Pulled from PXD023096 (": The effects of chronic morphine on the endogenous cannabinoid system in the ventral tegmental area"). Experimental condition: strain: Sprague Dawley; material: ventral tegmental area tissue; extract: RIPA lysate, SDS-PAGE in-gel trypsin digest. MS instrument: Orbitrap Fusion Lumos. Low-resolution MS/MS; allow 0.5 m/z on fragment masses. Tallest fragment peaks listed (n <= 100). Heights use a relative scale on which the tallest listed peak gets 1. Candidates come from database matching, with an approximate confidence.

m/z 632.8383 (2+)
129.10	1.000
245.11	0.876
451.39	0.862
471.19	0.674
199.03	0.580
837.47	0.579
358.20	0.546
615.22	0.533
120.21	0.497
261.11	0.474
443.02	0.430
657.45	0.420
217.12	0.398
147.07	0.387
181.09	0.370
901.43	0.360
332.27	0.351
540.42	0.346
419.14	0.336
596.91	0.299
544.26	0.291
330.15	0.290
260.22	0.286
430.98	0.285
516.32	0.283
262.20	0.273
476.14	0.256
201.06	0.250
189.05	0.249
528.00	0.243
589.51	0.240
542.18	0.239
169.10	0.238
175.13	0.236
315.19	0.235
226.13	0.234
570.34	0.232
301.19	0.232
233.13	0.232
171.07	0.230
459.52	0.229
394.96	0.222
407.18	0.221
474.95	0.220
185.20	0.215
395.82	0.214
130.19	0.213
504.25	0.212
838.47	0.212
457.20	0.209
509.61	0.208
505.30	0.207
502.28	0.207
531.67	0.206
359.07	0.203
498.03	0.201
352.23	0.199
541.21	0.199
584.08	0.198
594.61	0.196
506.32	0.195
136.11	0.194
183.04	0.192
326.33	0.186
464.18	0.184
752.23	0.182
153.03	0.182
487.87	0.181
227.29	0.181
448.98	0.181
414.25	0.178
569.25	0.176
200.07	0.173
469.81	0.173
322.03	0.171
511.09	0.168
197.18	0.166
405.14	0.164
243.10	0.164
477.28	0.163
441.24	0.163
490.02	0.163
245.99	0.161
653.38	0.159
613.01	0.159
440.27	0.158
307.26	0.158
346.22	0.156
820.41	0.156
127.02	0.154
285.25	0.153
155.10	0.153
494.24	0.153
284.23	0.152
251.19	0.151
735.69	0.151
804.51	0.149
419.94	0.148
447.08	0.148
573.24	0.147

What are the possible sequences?
* ESFPM[+15.9949]ILVANK [firm, 99%]

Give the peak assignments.
| m/z | ion |
|---|---|
| 120.21 | Imm-F |
| 129.10 | y1-H2O |
| 147.07 | y1 |
| 189.05 | a2 |
| 199.03 | b2-H2O |
| 217.12 | b2 |
| 243.10 | y2-H2O |
| 261.11 | y2 |
| 332.27 | y3 |
| 443.02 | b4-H2O |
| 451.39 | y8++ |
| 544.26 | y5 |
| 657.45 | y6 |
| 804.51 | y7 |
| 901.43 | y8 |

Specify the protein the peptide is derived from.
Ras-related protein M-Ras (Mras, P97538), residues 117 to 127.

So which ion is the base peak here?
For m/z 129.10, the assignment is y1-H2O: the last residue (K), charge 1+ after loss of water.